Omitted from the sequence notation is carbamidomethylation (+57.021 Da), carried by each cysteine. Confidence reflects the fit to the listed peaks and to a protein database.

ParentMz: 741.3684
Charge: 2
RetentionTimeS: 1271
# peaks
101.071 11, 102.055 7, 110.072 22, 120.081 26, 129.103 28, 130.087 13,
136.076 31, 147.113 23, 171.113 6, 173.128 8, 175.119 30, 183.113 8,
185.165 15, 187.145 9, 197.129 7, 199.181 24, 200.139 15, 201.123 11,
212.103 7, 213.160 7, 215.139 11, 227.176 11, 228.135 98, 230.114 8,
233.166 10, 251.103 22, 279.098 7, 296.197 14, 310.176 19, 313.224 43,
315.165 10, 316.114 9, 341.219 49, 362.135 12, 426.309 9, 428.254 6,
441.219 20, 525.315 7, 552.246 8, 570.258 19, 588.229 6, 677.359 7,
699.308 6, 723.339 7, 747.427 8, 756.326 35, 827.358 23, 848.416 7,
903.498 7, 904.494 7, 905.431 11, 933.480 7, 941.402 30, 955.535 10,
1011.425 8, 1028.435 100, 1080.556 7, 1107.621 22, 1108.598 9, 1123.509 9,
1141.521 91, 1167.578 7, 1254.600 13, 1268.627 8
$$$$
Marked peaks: 102.055 -> immonium E, 129.103 -> y1-H2O+, 130.087 -> y1-NH3+, 136.076 -> immonium Y, 147.113 -> y1+, 171.113 -> int. GL, 173.128 -> int. LS-CO, 183.113 -> int. LS-H2O, 199.181 -> int. LI-CO, 200.139 -> a3+, 201.123 -> int. LS, 227.176 -> int. LI, 228.135 -> b3+, 310.176 -> y2+, 313.224 -> a4+, 315.165 -> int. LSN, 316.114 -> int. GEE, 341.219 -> b4+, 428.254 -> int. ILSN, 441.219 -> y3+, 552.246 -> y4-H2O+, 570.258 -> y4+, 699.308 -> y5+, 756.326 -> y6+, 827.358 -> y7+, 941.402 -> y8+, 1028.435 -> y9+, 1123.509 -> y10-H2O+, 1141.521 -> y10+, 1254.600 -> y11+
Proposed peptides:
1. GGLILSNAGEEMYK, very high
PTMs: none
Elemental formula: C64H104N16O22S
Mass error: -0.6 ppm
Share of listed intensity explained: 68%
Cleavages seen: 11 of 13
Organism: Vibrio cholerae

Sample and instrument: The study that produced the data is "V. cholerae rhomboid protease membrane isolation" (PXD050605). Species: Vibrio cholerae O1 biovar El Tor str. N16961. Membrane fractions of Vibrio cholerae wild type, a glpG deletion mutant and an rssP insertion mutant were compared by label-free proteomics. The aim was to find proteins that need the rhomboid proteases GlpG or RssP for membrane localization. Experimental condition: strain: N16961; material: membrane fraction; fraction: gel band 10. Enzyme used for proteolysis: trypsin. Analysis was carried out on Orbitrap Fusion Lumos.